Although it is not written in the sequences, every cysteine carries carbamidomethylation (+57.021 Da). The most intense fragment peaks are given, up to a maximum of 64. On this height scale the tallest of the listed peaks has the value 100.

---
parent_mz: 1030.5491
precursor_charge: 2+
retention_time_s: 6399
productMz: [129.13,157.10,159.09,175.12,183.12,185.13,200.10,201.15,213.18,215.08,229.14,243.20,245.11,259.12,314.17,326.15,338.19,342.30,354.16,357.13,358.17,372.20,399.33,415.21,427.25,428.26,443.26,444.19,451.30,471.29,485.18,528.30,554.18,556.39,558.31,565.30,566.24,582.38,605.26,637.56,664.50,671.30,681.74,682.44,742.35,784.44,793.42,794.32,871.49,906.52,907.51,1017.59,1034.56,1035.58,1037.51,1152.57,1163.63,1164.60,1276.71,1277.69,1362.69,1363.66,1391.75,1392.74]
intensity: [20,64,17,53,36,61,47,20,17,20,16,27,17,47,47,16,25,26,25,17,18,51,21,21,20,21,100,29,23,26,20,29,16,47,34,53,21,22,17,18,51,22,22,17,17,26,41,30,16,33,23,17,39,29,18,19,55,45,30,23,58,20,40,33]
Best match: AIEEILDLEQLEVNIYR [99%]
Molecular formula: C92H150N22O31 | Precursor mass error: -0.0 ppm | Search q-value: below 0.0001 | Protein match: Acyl-CoA thioesterase 2 (tesB, A0QWG9) | Species: Mycolicibacterium smegmatis | Neutral mass: 2059.084 Da
Peak assignments: 157.10 = a2 | 175.12 = y1 | 185.13 = b2 | 314.17 = b3 | 338.19 = y2 | 415.21 = a4 | 443.26 = b4 | 444.19 = b4 iso1 | 451.30 = y3 | 528.30 = a5 | 556.39 = b5 | 565.30 = y4 | 566.24 = y4 iso1 | 582.38 = y9++ | 664.50 = y5 | 784.44 = b7 | 793.42 = y6 | 906.52 = y7 | 907.51 = y7 iso1 | 1017.59 = y8-NH3 | 1034.56 = y8 | 1035.58 = y8 iso1 | 1163.63 = y9 | 1164.60 = y9 iso1 | 1276.71 = y10 | 1277.69 = y10 iso1 | 1391.75 = y11 | 1392.74 = y11 iso1

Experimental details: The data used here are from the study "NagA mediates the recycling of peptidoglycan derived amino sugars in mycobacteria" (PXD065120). Taxon: Mycolicibacterium smegmatis. Sample conditions: material: whole cells; medium: Middlebrook 7H9; time: mid-exponential phase (OD600 0.8); genotype: nagA deletion mutant. Cleavage enzyme: trypsin. Spectrometer: Orbitrap Fusion. MS2 resolution: low (0.5 m/z tolerance).